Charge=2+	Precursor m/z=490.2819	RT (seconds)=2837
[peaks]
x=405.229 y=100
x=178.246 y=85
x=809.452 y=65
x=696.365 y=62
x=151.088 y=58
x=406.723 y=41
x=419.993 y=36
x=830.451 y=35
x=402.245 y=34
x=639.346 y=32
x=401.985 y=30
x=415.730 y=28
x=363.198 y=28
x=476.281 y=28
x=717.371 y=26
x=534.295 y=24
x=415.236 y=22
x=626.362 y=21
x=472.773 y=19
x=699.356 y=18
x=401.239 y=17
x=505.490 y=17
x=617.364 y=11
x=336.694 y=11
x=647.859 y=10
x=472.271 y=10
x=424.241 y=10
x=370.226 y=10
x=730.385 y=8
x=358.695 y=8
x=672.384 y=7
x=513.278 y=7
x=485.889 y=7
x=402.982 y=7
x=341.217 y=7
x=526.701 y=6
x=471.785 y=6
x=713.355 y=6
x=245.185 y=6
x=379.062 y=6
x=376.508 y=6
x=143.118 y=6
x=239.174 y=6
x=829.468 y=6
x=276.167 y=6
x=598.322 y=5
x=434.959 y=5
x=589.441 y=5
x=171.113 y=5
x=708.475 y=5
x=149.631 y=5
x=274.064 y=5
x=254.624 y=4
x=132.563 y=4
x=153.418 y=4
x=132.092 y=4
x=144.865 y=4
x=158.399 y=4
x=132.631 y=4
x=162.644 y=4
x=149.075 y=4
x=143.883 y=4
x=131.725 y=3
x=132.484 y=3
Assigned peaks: {"y2 +TR": 276.167, "y3 +S": 363.198, "y4 +L": 476.281, "y5 +Y": 639.346, "y6 +G": 696.365, "y7 +I": 809.452, "y7^2": 405.229, "b2 +AV": 171.113, "b4 +IG": 341.217, "b6 +YL": 617.364, "a2": 143.118}
Leading candidate: AVIGYLSTR
Confidence: 99%
Mods: none; Molecular formula: C44H74N12O13; Monoisotopic mass: 978.5498 Da; Precursor error: -0.6 ppm; Bonds covered: 6 of 8; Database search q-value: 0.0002

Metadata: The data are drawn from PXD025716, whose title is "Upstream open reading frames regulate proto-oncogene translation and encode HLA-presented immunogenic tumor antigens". The sample was obtained from Homo sapiens. Sample details: material: CD34-enriched hematopoietic progenitor cells from mobilized blood; clinical group: benign (no hematological malignancy); extract: HLA class I peptides (W6/32 immunoaffinity); method: nano-LC-MS/MS, Orbitrap Fusion Lumos, CID, positive. The peptides under study were measured in the absence of a protease digestion step. Peptide fragmentation: CID.